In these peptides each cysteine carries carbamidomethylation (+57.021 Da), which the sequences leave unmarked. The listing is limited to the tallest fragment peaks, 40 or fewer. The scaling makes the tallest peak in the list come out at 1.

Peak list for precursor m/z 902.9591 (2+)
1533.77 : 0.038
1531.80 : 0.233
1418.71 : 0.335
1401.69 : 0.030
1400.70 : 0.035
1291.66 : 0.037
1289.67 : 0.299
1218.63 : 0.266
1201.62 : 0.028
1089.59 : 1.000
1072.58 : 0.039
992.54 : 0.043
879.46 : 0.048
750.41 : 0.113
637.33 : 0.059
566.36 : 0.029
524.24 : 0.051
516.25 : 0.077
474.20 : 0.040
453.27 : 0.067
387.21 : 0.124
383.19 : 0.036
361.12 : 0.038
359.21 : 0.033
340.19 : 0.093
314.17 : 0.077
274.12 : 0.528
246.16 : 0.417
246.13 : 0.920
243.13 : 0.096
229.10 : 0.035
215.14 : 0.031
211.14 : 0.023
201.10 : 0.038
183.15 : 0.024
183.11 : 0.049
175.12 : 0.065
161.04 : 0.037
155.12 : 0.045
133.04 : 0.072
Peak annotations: {"y1+ +R": 175.12, "y2+ +A": 246.16, "y4+ +YD": 524.24, "y5+ +I": 637.33, "y6+ +I": 750.41, "y7+ +E": 879.46, "y8+ +L": 992.54, "y9+ +P": 1089.59, "y10+ +E": 1218.63, "y11+ +A": 1289.67, "y12+ +E": 1418.71, "y13+ +I": 1531.80, "b2+ +CI": 274.12, "b3+ +I": 387.21, "b4+ +E": 516.25, "y12-H2O+": 1400.70, "y12-NH3+": 1401.69, "a1+": 133.04, "a2+": 246.13, "a3+": 359.21, "PL-CO internal": 183.15, "PL internal": 211.14, "IE-CO internal": 215.14, "IE internal": 243.13, "IEA internal": 314.17, "EPL internal": 340.19, "PLEI internal": 453.27, "PLEII internal": 566.36}
Peptide matches:
* CIIEAEPLEIIYDAR, probability 99%
PTMs: only the fixed ones | Theoretical neutral mass: 1803.9077 Da | Cleavages seen: 12 of 14 | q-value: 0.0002 | Order not shown by the fragments: C1-I2, Y12-D13

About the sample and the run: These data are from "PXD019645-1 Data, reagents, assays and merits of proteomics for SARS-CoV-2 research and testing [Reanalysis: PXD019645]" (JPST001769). The protease here was trypsin. The mass spectrometer was Orbitrap Fusion Lumos.